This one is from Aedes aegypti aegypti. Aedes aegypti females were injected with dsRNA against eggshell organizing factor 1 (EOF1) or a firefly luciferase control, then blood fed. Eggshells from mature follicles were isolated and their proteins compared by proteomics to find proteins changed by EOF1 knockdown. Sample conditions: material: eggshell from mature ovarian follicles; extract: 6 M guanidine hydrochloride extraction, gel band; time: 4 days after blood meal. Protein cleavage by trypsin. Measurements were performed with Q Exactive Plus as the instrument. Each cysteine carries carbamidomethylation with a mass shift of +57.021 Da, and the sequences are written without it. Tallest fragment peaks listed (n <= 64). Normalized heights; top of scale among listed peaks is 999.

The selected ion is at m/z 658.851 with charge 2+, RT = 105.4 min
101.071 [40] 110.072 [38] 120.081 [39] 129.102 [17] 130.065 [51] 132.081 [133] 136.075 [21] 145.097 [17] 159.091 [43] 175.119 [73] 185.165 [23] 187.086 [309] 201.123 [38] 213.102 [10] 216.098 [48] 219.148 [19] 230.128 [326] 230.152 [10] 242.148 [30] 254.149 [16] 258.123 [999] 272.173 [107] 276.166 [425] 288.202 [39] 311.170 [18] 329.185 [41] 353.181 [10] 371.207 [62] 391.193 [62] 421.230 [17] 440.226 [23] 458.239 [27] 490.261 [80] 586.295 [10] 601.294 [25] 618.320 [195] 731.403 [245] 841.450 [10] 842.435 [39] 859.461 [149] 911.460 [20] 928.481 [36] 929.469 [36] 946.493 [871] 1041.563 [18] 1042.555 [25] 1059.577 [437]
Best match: AWISQLQVDTR, near certain
Mods: none
Elemental formula: C58H93N17O18
Calculated mass: 1315.6884 Da
Share of listed intensity explained: 82%
Bonds covered: 9 of 10
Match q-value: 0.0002
Precursor neutral mass: 1315.687 Da
Annotated peaks: {"175.119": "y1", "276.166": "y2", "391.193": "y3", "490.261": "y4", "618.320": "y5", "731.403": "y6", "859.461": "y7", "946.493": "y8", "1059.577": "y9", "258.123": "b2", "371.207": "b3", "458.239": "b4", "586.295": "b5", "601.294": "y5-NH3", "841.450": "y7-H2O", "842.435": "y7-NH3", "421.230": "y7-H2O^2+", "928.481": "y8-H2O", "929.469": "y8-NH3", "1041.563": "y9-H2O", "1042.555": "y9-NH3", "440.226": "b4-H2O", "230.128": "a2", "201.123": "int(IS)", "216.098": "int(SQ)", "242.148": "int(QL)", "101.071": "imm. Q", "159.091": "imm. W"}